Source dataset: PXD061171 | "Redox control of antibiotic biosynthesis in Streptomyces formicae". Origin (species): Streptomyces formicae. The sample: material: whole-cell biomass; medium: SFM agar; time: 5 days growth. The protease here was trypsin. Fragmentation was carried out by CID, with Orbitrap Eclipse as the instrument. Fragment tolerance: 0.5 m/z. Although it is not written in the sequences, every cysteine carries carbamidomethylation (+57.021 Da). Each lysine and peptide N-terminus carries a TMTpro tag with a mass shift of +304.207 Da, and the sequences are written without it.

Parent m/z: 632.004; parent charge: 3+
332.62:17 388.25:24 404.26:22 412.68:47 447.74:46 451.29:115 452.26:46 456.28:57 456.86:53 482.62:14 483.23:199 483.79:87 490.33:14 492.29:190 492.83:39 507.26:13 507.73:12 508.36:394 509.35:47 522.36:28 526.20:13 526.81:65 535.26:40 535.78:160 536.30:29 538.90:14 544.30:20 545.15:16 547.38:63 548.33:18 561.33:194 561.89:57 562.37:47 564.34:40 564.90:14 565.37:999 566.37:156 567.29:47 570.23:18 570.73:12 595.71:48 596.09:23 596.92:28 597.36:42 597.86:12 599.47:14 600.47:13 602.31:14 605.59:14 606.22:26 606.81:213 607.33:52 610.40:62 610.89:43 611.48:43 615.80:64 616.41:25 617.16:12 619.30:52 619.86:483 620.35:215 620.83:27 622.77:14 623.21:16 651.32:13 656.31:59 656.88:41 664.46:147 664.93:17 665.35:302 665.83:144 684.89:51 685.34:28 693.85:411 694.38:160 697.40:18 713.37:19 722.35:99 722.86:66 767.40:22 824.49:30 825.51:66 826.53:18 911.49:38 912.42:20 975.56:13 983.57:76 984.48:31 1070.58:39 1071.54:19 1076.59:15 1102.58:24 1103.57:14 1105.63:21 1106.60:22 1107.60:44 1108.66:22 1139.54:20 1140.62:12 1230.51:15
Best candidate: FSASQSASCVGGK
P(correct): 0.99
Backbone bonds with an ion: 8 of 12
Protein: Secreted subtilisin-like protease (KY5_1731, A0A291Q4X0)
Protein positions: 198-210
Species: Streptomyces formicae
Measured neutral mass: 1892.990 Da
Order not fixed by the main ion series: F1-A3, S4-Q5, S6-A7
What each peak is: 565.37 y3 | 693.85 b11++ | 508.36 y2 | 665.35 b10++ | 606.81 b9-H2O++ | 535.78 b8++ or y8++ | 566.37 y3 isotope | 664.46 y4 | 451.29 y1 | 722.35 b12++ or y12++ | 983.57 b7 | 825.51 b5 | 615.80 b9++ | 547.38 y3-H2O | 610.40 b3 | 456.28 y6++ | 509.35 y2 isotope | 1070.58 b8 | 911.49 y6 | 984.48 b7 isotope | 824.49 y5 | 1071.54 b8 isotope | 826.53 b5 isotope | 548.33 y3-H2O isotope